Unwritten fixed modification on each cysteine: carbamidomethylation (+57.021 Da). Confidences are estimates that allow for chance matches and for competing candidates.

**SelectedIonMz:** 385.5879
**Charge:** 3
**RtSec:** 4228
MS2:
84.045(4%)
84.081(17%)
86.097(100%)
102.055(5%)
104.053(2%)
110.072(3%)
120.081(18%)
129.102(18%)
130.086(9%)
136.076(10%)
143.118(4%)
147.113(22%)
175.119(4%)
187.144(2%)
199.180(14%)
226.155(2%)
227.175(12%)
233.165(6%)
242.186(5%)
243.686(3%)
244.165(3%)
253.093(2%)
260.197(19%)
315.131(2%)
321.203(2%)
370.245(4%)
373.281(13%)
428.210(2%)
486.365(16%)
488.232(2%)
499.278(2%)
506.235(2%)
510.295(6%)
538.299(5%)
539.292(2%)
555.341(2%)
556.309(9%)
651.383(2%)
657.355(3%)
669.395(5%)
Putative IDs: {"KLQEGILLIK": "99%"}
Modified residues: none
Elemental formula: C54H99N13O14
Theoretical neutral mass: 1153.7434 Da
Mass error: -1.4 ppm
Backbone bonds with an ion: 7 of 9
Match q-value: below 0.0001
Source protein: Gamma-soluble NSF attachment protein (NEMVEDRAFT_v1g245363, A7SHU4)
Protein positions: 7-16
Species: Nematostella vectensis
Precursor neutral mass: 1153.742 Da
Order not shown by the fragments: K1-L2, E4-G5
Marked peaks:
86.097,imm(L/I)
147.113,y1
260.197,y2
129.102,y1-H2O
84.081,imm(K-NH3)
486.365,y4
199.180,IL-CO internal
373.281,y3
227.175,IL internal
130.086,y1-NH3
556.309,b5
669.395,b6
242.186,b2
538.299,b5-H2O
102.055,imm(E)
84.045,imm(E-H2O)
370.245,b3
243.686,y4 2+
315.131,QEG internal
651.383,b6-H2O
187.144,y3 2+

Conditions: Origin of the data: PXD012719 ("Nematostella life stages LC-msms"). Species: Nematostella vectensis. enzyme=trypsin. Peptides were fragmented with HCD and the spectra were recorded on Q Exactive.